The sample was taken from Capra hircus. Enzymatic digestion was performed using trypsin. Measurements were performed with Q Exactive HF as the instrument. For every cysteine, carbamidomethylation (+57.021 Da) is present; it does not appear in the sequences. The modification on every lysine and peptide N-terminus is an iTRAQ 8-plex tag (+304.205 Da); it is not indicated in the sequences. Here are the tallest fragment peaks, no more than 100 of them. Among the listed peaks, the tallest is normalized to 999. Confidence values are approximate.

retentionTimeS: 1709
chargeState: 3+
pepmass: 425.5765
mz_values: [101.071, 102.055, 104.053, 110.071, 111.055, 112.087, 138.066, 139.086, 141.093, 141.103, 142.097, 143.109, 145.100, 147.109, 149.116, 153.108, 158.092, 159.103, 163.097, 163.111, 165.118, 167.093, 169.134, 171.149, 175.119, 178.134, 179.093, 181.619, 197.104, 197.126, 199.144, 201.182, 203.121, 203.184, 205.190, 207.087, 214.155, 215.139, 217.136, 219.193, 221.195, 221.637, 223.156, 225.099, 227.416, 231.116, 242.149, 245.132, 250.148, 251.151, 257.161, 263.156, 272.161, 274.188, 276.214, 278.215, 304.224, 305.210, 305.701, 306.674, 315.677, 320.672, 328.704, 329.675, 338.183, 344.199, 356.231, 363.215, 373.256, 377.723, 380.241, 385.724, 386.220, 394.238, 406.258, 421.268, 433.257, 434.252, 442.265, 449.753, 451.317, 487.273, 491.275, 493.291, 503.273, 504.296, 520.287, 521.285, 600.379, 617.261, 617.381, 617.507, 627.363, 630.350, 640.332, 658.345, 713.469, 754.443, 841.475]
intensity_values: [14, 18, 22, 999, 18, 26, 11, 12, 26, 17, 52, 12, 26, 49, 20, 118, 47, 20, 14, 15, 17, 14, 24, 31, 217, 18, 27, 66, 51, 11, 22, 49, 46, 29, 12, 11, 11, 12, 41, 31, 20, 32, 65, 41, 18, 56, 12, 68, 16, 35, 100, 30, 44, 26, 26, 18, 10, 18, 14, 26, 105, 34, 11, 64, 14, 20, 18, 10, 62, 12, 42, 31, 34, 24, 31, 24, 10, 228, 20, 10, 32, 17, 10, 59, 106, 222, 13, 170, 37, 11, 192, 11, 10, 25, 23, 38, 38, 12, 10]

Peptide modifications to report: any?
No.

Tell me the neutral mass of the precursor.
With 1.00728 as the proton mass, (m/z − 1.00728) × 3 = 1273.708 Da.

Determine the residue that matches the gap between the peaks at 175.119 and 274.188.
The two peaks differ by 99.069; this matches valine (V), residue mass 99.068.

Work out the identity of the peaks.
110.071  H immonium
434.252  b1
504.296  y4
175.119  y1
617.381  y5
521.285  b2
503.273  b2-H2O
257.161  y2-NH3
245.132  int LM
223.156  int HL-CO
329.675  b3++
373.256  y3
493.291  a2
231.116  int MV
197.104  int SH-CO
158.092  y1-NH3
203.121  int MV-CO
225.099  int SH
217.136  int LM-CO
658.345  b3
251.151  int HL
386.220  b4++
320.672  b3-H2O++
406.258  a1
171.149  int VV-CO
274.188  y2
112.087  R-NH3 immonium
630.350  a3
640.332  b3-H2O
199.144  int VV
104.053  M immonium
344.199  int LMV
356.231  y3-NH3
102.055  E immonium
305.210  intact tag
487.273  y4-NH3
338.183  int SHL
754.443  y6
377.723  y6++
207.087  int SH-H2O
841.475  y7

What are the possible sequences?
ESHLMVVR (secure)

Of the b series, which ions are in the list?
b1, b2, b3 and b4.